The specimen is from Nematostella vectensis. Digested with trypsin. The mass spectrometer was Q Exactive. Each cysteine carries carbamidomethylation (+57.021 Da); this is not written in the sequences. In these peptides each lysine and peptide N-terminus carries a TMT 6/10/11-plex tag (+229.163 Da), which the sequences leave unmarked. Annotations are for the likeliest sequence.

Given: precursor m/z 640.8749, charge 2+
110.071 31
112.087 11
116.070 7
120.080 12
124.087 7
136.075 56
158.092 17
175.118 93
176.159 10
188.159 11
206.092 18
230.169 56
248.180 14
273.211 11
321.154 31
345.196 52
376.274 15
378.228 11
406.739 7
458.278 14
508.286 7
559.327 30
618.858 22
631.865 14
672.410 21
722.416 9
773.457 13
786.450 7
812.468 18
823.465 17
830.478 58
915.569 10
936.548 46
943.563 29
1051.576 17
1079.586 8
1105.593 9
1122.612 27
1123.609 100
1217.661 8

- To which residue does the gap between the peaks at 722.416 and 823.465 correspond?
  The residue mass of threonine (T) is 101.048, which matches the gap of 101.049.

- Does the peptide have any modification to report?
  No modification to report.

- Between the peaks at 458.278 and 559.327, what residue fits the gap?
  Taking the difference yields 101.049, in agreement with threonine (T), residue mass 101.048.

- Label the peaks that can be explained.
  175.118 (y1 +R), 508.286 (y4 +GLY), 722.416 (y6 +LT), 823.465 (y7 +T), 936.548 (y8 +L), 345.196 (b1 +D), 458.278 (b2 +L), 559.327 (b3 +T), 672.410 (b4 +L), 773.457 (b5 +T), 830.478 (b6 +G), 943.563 (b7 +L), 158.092 (y1-NH3), 321.154 (y2-NH3), 812.468 (b6-H2O), 915.569 (a7), 631.865 (p-H2O++), 112.087 (R-NH3 immonium), 136.075 (Y immonium), 230.169 (tag ion)

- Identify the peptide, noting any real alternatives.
  DLTLTGLYR [secure, 99%]

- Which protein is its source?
  Sulfotransferase domain-containing protein (NEMVEDRAFT_v1g106239, A7S681), residues 73 to 81.